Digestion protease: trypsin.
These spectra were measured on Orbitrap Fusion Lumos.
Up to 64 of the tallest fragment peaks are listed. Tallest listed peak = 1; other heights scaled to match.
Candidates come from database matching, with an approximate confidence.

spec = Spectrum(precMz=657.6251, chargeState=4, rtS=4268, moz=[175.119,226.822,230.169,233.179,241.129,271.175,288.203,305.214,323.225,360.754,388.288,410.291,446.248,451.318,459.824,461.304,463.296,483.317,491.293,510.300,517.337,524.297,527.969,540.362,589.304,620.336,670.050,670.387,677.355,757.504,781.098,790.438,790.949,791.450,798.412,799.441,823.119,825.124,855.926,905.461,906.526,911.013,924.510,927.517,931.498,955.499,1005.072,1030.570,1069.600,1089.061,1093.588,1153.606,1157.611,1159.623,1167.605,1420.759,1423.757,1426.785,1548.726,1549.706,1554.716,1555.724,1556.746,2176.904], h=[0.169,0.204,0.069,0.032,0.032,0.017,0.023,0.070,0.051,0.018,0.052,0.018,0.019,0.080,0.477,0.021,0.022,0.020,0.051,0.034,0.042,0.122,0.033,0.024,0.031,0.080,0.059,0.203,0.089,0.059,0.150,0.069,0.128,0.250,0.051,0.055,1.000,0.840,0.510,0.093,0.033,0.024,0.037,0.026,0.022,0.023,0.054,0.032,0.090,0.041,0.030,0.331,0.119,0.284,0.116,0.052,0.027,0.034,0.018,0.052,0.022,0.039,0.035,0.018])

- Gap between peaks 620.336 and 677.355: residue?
  Peak-to-peak difference 57.019; matches glycine (G), residue mass 57.021.

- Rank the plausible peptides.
  [TMTpro]-WEGITRPYSAEDVVK[TMTpro]LR
Posterior probability: 99%

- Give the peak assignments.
  y1+: 175.119
y2+: 288.203
y3++: 360.754
y4++: 410.291
y5++: 459.824
y6++: 517.337
y11++: 790.949
y15+++: 670.050
b1+: 491.293
b2+: 620.336
b3+: 677.355
b4+: 790.438
b6++: 524.297
y2-NH3+: 271.175
y13-NH3++: 911.013
b6-NH3+: 1030.570
a1+: 463.296
intact tag: 305.214

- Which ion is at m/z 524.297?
  Assignment for m/z 524.297: b6++, i.e. the first 6 residues (WEGITR), charge 2+.